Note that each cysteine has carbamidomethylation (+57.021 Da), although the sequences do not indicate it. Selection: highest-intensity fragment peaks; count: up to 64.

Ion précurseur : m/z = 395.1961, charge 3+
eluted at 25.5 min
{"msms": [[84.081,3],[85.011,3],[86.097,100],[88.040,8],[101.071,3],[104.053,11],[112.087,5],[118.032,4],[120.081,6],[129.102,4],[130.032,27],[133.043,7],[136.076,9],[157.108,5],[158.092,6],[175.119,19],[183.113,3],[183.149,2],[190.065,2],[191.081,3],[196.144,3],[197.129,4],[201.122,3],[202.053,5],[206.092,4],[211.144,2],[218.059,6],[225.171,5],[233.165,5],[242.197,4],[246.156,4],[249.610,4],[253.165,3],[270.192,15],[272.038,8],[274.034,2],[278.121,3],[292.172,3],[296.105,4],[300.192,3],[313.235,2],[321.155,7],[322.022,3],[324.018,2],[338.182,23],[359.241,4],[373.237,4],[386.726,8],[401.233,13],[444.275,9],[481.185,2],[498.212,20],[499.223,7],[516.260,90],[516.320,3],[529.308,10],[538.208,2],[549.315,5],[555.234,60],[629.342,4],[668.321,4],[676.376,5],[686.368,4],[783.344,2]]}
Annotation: y1 175.119; y2 338.182; y3 498.212; y3++ 249.610; y4 555.234; y4++ 278.121; y5 668.321; y6 783.344; b2 270.192; b3 401.233; b3++ 201.122; b4 516.260; b5 629.342; b6 686.368; y1-H2O 157.108; y1-NH3 158.092; y2-NH3 321.155; y3-NH3 481.185; y4-NH3 538.208; b2-NH3 253.165; a2 242.197; a3 373.237; internal GC-CO 190.065; internal GC 218.059; imm(L/I) 86.097; imm(D) 88.040; imm(M) 104.053; imm(R-NH3) 112.087; imm(C(cam)) 133.043; imm(Y) 136.076
Best hit: RLMDLGCYR, probability 99%
Molecular formula: C49H82N16O14S2
Theoretical neutral mass: 1182.5638 Da
Error: +2.3 ppm
Intensity explained: 72%
Cleavages seen: 7 of 8
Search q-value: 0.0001
Measured neutral mass: 1182.566 Da

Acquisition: Sample details: method: data-dependent acquisition. Proteins were proteolysed with trypsin. MS/MS fragmentation: HCD.